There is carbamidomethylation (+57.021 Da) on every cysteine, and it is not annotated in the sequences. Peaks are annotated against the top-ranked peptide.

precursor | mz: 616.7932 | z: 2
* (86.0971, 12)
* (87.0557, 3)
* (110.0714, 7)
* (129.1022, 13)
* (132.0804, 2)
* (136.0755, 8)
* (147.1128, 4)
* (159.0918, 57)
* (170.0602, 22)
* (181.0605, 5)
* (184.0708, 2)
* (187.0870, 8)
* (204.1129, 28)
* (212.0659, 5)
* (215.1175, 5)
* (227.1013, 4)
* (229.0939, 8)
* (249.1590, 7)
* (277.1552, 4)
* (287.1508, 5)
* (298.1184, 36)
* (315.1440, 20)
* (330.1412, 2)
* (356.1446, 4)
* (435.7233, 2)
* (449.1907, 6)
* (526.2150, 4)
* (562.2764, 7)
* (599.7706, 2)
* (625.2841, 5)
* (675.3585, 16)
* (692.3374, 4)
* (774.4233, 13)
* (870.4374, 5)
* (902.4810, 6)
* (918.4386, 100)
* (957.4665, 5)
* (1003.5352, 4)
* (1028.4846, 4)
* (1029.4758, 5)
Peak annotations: 129.10 y1-H2O+, 147.11 y1+, 159.09 immonium W, 227.10 int. PE, 287.15 a2+, 298.12 b2-NH3+, 315.14 b2+, 356.14 int. PEE, 692.34 y6+, 918.44 y8+, 1028.48 y9-H2O+, 1029.48 y9-NH3+
Hits:
#1 WQPEESTVEK	probable
Modified residues: none
Molecular formula: C54H81N13O20
Precursor mass error: -0.2 ppm
Measured neutral mass: 1231.572 Da
Order not fixed by the main ion series: W1-Q2, P3-E4, E5-E9

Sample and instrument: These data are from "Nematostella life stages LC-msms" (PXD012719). The sample derives from Nematostella vectensis. Digestion of the proteins employed trypsin. Recorded on Q Exactive. Fragment peaks have been charge-reduced to 1+ wherever their charge could be determined.